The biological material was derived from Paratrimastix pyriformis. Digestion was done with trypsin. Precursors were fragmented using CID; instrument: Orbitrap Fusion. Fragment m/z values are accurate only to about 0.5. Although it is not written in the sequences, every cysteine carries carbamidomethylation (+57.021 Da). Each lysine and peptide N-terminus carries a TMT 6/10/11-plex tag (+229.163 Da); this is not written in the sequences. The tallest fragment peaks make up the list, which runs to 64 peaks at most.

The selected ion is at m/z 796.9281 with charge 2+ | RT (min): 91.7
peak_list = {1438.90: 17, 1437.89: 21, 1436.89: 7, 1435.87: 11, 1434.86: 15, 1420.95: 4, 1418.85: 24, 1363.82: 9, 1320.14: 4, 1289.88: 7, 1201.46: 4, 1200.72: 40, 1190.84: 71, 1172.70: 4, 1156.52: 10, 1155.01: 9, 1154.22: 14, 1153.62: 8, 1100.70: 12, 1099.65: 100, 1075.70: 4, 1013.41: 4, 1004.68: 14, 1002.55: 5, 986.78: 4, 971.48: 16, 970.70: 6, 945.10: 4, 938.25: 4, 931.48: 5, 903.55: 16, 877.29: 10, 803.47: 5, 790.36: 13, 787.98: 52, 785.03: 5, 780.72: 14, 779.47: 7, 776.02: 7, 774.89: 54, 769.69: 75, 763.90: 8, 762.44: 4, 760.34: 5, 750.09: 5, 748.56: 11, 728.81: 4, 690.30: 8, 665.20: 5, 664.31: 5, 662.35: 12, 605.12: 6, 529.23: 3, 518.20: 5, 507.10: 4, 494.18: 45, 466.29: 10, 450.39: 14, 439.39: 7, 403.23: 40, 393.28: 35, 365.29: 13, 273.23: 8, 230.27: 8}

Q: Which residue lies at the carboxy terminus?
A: R, that is, arginine.

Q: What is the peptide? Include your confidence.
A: YTPAQLTADVER
Posterior probability: 0.99

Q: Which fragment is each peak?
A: a1 (365.29), b1 (393.28), y3 (403.23), a2 (466.29), b2 (494.18), y4 (518.20), b4 (662.35), y6 (690.30), a5 (762.44), prec-H2O^2 (787.98), b5 (790.36), y7 (803.47), b6 (903.55), y8 (931.48), b7-H2O (986.78), y9 (1002.55), b7 (1004.68), b8 (1075.70), y10 (1099.65), y10 M+1 (1100.70), b9-H2O (1172.70), b9 (1190.84), y11 (1200.72), b10 (1289.88), b11 (1418.85)

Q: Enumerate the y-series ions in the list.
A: y3, y4, y6, y7, y8, y9, y10 and y11.

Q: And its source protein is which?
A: F-box domain-containing protein (PAPYR_993, A0ABQ8UTB3), residues 693 to 704.